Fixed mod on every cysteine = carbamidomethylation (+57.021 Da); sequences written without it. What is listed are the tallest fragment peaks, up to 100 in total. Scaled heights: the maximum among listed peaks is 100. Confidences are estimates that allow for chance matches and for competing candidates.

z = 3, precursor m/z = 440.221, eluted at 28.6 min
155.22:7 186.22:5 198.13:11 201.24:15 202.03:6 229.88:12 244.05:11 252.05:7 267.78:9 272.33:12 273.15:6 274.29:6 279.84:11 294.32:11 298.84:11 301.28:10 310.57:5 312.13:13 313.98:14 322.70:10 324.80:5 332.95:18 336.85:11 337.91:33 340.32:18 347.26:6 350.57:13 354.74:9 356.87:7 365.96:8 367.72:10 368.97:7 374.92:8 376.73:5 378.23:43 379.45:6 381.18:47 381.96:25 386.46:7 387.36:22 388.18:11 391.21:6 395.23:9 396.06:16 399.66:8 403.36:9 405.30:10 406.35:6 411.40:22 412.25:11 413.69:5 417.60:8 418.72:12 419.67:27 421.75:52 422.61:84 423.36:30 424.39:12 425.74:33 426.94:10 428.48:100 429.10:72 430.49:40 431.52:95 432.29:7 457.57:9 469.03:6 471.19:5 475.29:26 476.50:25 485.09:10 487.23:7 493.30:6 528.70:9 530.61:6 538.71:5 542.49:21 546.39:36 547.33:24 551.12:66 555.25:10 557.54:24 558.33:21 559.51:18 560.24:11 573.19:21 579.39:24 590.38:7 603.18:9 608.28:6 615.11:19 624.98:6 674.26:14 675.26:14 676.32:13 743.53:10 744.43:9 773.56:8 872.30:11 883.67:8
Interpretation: AEDLQ(deam)SQAQSLK (0.85); else AEDLQSQ(deam)AQSLK (0.10)
These differ only in where the modification sits.
Modified residues: deamidation on Q5
Elemental formula: C54H91N15O23
Calculated mass: 1317.6412 Da
Bond coverage: 7 of 11
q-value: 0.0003
Observed mass: 1317.641 Da
Order taken from the database: A1-E2, D3-L4, S10-K12
Assignments under the best match: 201.24 [b(2)], 337.91 [y(6)++], 347.26 [y(3)], 378.23 [b(7)-H2O++], 381.18 [y(7)++], 387.36 [b(7)++], 422.61 [b(8)++], 429.10 [b(4)], 475.29 [y(4)], 546.39 [y(5)]

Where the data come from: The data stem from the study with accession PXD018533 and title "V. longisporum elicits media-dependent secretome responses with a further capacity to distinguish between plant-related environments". The sample under study is from Verticillium longisporum. Conditions of this sample: strain: Vl43; material: culture supernatant (exoproteome); medium: simulated xylem medium; time: 4 days in test medium after 4 days pre-culture. The protease here was trypsin. These are CID spectra acquired on LTQ Orbitrap Velos. The fragment scans are low resolution (about ±0.5 m/z).